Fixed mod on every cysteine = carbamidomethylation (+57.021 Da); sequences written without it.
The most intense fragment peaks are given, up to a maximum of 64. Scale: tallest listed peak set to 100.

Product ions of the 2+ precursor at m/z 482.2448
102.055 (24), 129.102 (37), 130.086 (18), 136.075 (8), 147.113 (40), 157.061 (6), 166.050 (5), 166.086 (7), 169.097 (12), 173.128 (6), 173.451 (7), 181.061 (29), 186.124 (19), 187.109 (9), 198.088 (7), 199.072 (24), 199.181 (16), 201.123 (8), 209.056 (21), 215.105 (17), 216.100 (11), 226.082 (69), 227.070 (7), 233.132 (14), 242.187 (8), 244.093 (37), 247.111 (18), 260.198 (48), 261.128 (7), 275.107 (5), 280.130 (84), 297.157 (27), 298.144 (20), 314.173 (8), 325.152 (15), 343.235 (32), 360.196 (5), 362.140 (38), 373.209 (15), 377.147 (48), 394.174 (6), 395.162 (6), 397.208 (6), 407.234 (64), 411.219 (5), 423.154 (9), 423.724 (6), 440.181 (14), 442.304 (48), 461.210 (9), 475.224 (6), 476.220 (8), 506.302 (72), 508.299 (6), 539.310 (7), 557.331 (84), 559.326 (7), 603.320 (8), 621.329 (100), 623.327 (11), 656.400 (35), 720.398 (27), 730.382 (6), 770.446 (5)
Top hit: ENVDVM[Oxidation]LK
Probability correct: 0.99
Modifications: oxidation on M6
Calculated monoisotopic mass: 962.4743 Da
Mass error: +0.8 ppm
Intensity explained: 62%
From protein: Serine/threonine protein kinase (HMPREF0397_2114, D5RFX9)
Organism: Fusobacterium nucleatum
Measured neutral mass: 962.475 Da
Residues the ladder does not order: E1-N2
Annotated peaks: 621.329 y5+; 557.331 y5-CH4SO+; 506.302 y4+; 226.082 b2-H2O+; 407.234 y3+; 442.304 y4-CH4SO+; 260.198 y2+; 147.113 y1+; 362.140 int(DVM[Oxidation]); 129.102 y1-H2O+; 244.093 b2+; 656.400 y6-CH4SO+; 343.235 y3-CH4SO+; 720.398 y6+; 102.055 a1+; 130.086 y1-NH3+; 325.152 b3-H2O+; 440.181 b4-H2O+; 216.100 a2+; 461.210 int(VDVM[Oxidation]); 242.187 y2-H2O+; 314.173 int(VDV); 603.320 y5-H2O+; 475.224 int(DVM[Oxidation]L); 360.196 int(VM[Oxidation]L); 770.446 y7-CH4SO+

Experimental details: The origin of the sample is Fusobacterium nucleatum subsp. nucleatum ATCC 23726. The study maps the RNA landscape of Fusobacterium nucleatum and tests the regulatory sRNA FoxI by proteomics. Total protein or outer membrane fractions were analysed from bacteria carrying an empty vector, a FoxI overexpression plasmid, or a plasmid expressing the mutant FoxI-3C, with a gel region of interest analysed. Recorded for this sample: strain: ATCC 23726. Digestion of the proteins employed trypsin. Mass spectrometer: Orbitrap Fusion. Fragmentation method: HCD.